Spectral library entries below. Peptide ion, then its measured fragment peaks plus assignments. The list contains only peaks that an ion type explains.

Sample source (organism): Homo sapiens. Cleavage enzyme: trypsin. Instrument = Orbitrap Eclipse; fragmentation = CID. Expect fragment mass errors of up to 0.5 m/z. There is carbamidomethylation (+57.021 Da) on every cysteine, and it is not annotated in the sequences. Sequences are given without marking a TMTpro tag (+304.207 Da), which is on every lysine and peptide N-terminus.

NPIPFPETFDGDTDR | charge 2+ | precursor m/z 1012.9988
391.23 <0.10> <y3+>
419.27 <0.30> <b1+>
516.30 <0.07> <b2+>
563.23 <0.29> <y5+>
564.27 <0.07> <y5+ iso1>
601.42 <0.14> <a3+>
629.44 <0.50> <b3+>
630.39 <0.08> <b3+ iso1>
845.55 <0.07> <a5+>
873.59 <0.18> <b5+>
926.44 <0.08> <y8+>
1152.45 <0.19> <y10+>
1396.64 <1.00> <y12+>
1397.63 <0.25> <y12+ iso1>
1462.78 <0.21> <b10+>
1463.69 <0.07> <b10+ iso1>
1606.78 <0.50> <y14+>
1607.73 <0.12> <y14+ iso1>
1634.86 <0.10> <b12+>
1850.93 <0.07> <b14+>
ID confidence: 99%

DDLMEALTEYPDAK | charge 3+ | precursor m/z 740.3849
367.86 <0.10> <y4++>
449.33 <0.11> <y5++>
451.33 <0.11> <y1+>
452.33 <0.02> <y1+ iso1>
490.40 <0.12> <b6++>
522.35 <0.25> <y2+>
523.34 <0.06> <y2+ iso1>
546.90 <0.24> <b7++>
564.44 <0.02> <y7++>
588.46 <0.40> <b8-H2O++>
597.48 <0.12> <b8++>
637.41 <0.04> <y3+>
652.99 <1.00> <b9-H2O++>
661.96 <0.05> <b9++>
716.46 <0.04> <y4-H2O+>
734.47 <0.12> <y4+>
885.13 <0.08> <b13++>
897.52 <0.15> <y5+>
898.51 <0.06> <y5+ iso1>
908.41 <0.02> <b5+>
979.49 <0.04> <b6+>
980.48 <0.02> <b6+ iso1>
1026.54 <0.03> <y6+>
1092.52 <0.06> <b7+>
1093.54 <0.03> <b7+ iso1>
1322.67 <0.06> <b9+>
1323.66 <0.04> <b9+ iso1>
1485.70 <0.04> <b10+>
1486.70 <0.03> <b10+ iso1>
ID confidence: 99%

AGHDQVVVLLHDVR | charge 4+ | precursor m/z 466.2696
263.74 <0.19> <y4++>
274.20 <0.40> <y2+>
285.60 <0.08> <b3++>
320.31 <0.08> <y5++>
343.26 <0.18> <b4++>
389.18 <0.15> <y3+>
407.28 <0.25> <b5++>
426.34 <0.07> <y7++>
433.26 <0.15> <b2+>
457.01 <0.35> <b6++>
492.08 <0.10> <b11+++>
506.35 <0.46> <b7++>
525.48 <0.11> <y9++>
526.30 <0.36> <y4+>
527.26 <0.10> <y4+ iso1>
530.46 <1.00> <b12+++>
555.90 <0.92> <b8++>
612.50 <0.49> <b9++>
639.32 <0.14> <y5+>
646.99 <0.18> <y11++>
752.43 <0.06> <y6+>
ID confidence: 99%

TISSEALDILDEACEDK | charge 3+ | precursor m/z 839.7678
451.30 <0.41> <y1+>
503.87 <0.21> <b7++>
519.32 <0.10> <b2+>
561.39 <0.23> <b8++>
566.33 <0.59> <y2+>
567.30 <0.10> <y2+ iso1>
585.99 <0.08> <y7++>
617.95 <1.00> <b9++>
674.52 <0.93> <b10++>
695.40 <0.31> <y3+>
696.36 <0.10> <y3+ iso1>
732.03 <0.15> <b11++>
796.55 <0.67> <b12++>
855.40 <0.61> <y4+>
856.40 <0.17> <y4+ iso1>
893.46 <0.09> <b6+>
912.10 <0.09> <b14++>
926.44 <0.36> <y5+>
927.44 <0.10> <y5+ iso1>
1006.52 <0.22> <b7+>
1055.44 <0.12> <y6+>
1121.52 <0.20> <b8+>
1122.49 <0.09> <b8+ iso1>
1170.43 <0.25> <y7+>
1171.50 <0.10> <y7+ iso1>
1234.59 <0.36> <b9+>
1235.61 <0.18> <b9+ iso1>
1283.55 <0.09> <y8+>
1347.67 <0.21> <b10+>
1348.68 <0.12> <b10+ iso1>
1662.83 <0.08> <b13+>
ID confidence: 99%

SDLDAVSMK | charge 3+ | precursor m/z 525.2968
335.26 <0.15> <y3++>
403.73 <0.14> <b5++>
451.29 <0.97> <y1+>
452.31 <0.29> <y1+ iso1>
453.35 <0.82> <b6++>
487.88 <0.39> <b7-H2O++>
496.98 <1.00> <b7++>
507.22 <0.14> <b2+>
519.35 <0.10> <p-H2O+++>
553.39 <0.85> <b8-H2O++>
562.43 <0.24> <b8++>
582.34 <0.30> <y2+>
583.30 <0.08> <y2+ iso1>
669.35 <0.48> <y3+>
670.37 <0.13> <y3+ iso1>
806.37 <0.15> <b5+>
807.38 <0.07> <b5+ iso1>
905.41 <0.08> <b6+>
974.43 <0.11> <b7-H2O+>
975.42 <0.06> <b7-H2O+ iso1>
ID confidence: 99%